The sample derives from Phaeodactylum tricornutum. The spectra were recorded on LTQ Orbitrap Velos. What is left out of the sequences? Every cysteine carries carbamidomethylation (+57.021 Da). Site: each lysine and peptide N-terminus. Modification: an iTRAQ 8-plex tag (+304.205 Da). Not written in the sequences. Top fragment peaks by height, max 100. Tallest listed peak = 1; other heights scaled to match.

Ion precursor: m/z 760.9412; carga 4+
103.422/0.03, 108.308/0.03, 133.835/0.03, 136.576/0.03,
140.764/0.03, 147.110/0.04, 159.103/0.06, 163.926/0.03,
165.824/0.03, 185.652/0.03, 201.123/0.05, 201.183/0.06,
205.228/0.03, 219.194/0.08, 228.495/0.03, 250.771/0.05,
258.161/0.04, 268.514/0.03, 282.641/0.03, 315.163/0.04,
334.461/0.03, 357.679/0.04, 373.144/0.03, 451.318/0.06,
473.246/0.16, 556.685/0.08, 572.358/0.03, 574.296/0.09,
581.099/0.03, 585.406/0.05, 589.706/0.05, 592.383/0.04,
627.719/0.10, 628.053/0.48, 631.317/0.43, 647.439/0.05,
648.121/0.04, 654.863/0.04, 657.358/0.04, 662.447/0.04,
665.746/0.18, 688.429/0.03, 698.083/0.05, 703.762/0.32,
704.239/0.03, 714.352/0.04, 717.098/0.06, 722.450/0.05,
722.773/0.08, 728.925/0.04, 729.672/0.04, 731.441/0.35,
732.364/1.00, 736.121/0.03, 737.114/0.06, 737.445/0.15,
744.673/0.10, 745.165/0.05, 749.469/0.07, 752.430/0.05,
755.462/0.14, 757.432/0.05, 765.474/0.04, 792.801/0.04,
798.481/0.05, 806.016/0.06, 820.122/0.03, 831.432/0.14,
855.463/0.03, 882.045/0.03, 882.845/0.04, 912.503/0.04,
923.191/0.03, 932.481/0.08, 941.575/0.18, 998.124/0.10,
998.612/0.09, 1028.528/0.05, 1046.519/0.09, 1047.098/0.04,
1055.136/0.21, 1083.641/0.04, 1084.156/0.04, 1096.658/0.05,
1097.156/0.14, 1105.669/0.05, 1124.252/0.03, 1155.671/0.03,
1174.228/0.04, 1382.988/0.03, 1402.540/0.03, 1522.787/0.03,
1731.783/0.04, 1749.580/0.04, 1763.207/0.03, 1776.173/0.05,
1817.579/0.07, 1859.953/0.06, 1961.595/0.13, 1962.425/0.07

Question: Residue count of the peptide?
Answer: Length: 21 residues.

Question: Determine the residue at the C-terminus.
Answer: Arginine (R).

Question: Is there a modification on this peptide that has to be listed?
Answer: No modification to report.

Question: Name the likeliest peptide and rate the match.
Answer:
1. KKAQELGVDLNTVTGTGPSGR [99%]

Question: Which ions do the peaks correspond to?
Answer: 473.246 (y5) | 574.296 (y6) | 631.317 (y7) | 732.364 (y8) | 831.432 (y9) | 932.481 (y10) | 1046.519 (y11) | 585.406 (b2++) | 749.469 (b5++) | 806.016 (b6++) | 556.685 (b7+++) | 589.706 (b8+++) | 941.575 (b9++) | 628.053 (b9+++) | 998.124 (b10++) | 665.746 (b10+++) | 1055.136 (b11++) | 703.762 (b11+++) | 1105.669 (b12++) | 737.445 (b12+++) | 714.352 (y8-H2O) | 357.679 (y8-H2O++) | 1028.528 (y11-H2O) | 1096.658 (b12-H2O++) | 1097.156 (b12-NH3++) | 201.123 (int(TV)) | 315.163 (int(NTV)) | 998.612 (b10++ M+1)

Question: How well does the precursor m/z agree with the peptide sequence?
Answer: The calculated m/z is 760.9434, so the error is -2.9 ppm.

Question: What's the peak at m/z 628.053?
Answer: At m/z 628.053: b9+++, corresponding to the first 9 residues (KKAQELGVD), charge 3+.

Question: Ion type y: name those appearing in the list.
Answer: y5, y6, y7, y8, y9, y10 and y11.